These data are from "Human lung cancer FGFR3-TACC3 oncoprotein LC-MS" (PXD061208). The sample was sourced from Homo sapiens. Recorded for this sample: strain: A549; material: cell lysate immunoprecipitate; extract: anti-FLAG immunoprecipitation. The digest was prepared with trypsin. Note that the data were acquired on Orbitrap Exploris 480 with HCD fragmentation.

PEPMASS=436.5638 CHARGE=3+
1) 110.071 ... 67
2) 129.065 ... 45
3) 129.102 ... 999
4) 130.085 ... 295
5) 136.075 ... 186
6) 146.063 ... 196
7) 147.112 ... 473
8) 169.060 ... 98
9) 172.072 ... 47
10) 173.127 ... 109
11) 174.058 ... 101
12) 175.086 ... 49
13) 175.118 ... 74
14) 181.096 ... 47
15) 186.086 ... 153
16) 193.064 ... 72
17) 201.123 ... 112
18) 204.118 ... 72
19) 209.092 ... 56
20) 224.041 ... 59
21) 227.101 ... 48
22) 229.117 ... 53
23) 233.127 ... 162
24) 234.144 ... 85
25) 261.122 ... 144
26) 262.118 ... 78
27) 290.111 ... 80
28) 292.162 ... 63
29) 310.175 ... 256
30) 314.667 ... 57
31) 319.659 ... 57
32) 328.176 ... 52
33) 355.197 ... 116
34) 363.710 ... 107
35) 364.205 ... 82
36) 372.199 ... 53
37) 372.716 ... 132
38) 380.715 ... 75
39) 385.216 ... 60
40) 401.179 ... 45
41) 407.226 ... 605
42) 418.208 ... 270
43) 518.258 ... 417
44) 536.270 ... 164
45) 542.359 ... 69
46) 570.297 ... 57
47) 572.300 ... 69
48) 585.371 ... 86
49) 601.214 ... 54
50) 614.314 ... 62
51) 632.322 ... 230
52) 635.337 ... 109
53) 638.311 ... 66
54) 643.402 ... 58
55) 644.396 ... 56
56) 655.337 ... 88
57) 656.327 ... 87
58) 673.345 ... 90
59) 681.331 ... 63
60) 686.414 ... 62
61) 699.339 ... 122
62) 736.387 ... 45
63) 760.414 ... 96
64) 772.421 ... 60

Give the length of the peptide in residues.
The peptide is 11 residues long.

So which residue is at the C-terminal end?
That is lysine (K).

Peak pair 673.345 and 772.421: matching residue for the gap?
Gap 99.076: valine (V), residue mass 99.068.

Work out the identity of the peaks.
147.112 is y_1 +K; 310.175 is y_2 +Y; 407.226 is y_3 +P; 204.118 is y_3++; 536.270 is y_4 +E; 635.337 is y_5 +V; 736.387 is y_6 +T; 129.102 is b_2++ +KK; 572.300 is b_5 +EGE; 673.345 is b_6 +T; 772.421 is b_7 +V; 130.085 is y_1-NH3; 292.162 is y_2-H2O; 518.258 is y_4-H2O; 655.337 is b_6-H2O; 656.327 is b_6-NH3; 328.176 is b_6-H2O++; 173.127 is int TV-CO; 201.123 is int TV; 209.092 is int EP-H2O; 227.101 is int EP; 229.117 is int VE; 233.127 is int PY-CO; 261.122 is int PY; 136.075 is Imm-Y

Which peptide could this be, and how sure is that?
KKEGETVEPYK
Certainty: confident

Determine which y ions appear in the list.
y1, y2, y3, y4, y5 and y6.

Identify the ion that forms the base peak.
It is b_2++ at m/z 129.102: the first 2 residues (KK), charge 2+.

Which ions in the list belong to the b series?
b2, b5, b6 and b7.

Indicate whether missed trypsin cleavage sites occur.
Count: 2. Location: after K1 and K2.